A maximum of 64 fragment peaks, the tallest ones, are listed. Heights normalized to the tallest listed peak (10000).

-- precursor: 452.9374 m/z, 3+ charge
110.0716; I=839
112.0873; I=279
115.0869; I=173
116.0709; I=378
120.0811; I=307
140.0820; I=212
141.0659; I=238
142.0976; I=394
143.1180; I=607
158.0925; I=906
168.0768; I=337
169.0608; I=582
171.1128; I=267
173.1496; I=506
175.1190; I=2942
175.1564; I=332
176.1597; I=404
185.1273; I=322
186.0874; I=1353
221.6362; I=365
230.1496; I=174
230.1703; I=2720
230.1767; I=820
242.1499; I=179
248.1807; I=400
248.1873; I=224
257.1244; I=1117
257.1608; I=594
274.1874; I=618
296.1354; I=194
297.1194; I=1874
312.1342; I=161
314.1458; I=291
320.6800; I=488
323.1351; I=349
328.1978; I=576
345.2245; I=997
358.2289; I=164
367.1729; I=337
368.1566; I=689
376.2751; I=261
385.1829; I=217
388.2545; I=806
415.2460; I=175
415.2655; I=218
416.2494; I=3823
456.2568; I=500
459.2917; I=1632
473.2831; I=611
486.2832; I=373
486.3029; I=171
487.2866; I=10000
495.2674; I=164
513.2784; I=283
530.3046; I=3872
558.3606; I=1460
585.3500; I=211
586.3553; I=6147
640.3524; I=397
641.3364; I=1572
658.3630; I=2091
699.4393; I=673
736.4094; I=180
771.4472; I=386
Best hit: [TMT6plex]-WAVIQGQAVR
Conf.: 99%
Matched intensity: 78%
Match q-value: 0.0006
Source protein: Mitotic interactor and substrate of PLK1 (MISP, Q8IVT2)
Protein positions: 144-153
Peak identities: immonium R-NH3 112.09 | int. AV-CO 143.12 | y1-NH3 158.09 | int. AV 171.11 | y1 175.12 | int. QG 186.09 | tag ion 230.17 | int. IQ 242.15 | int. GQA 257.12 | y2-NH3 257.16 | y2 274.19 | int. QGQ 314.15 | y3-NH3 328.20 | y3 345.22 | int. QGQA 385.18 | a1 388.25 | b1 416.25 | y4-NH3 456.26 | a2 459.29 | y4 473.28 | b2 487.29 | y5-NH3 513.28 | y5 530.30 | a3 558.36 | b3 586.36 | y6-NH3 641.34 | y6 658.36 | b4 699.44 | y7 771.45

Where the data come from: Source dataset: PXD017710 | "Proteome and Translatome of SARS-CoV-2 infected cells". Species of origin: Homo sapiens. The sample: run type: fraction series; material: cells; fraction: 8. The digestion used trypsin. Peptides were fragmented with HCD and the spectra were recorded on Q Exactive HF.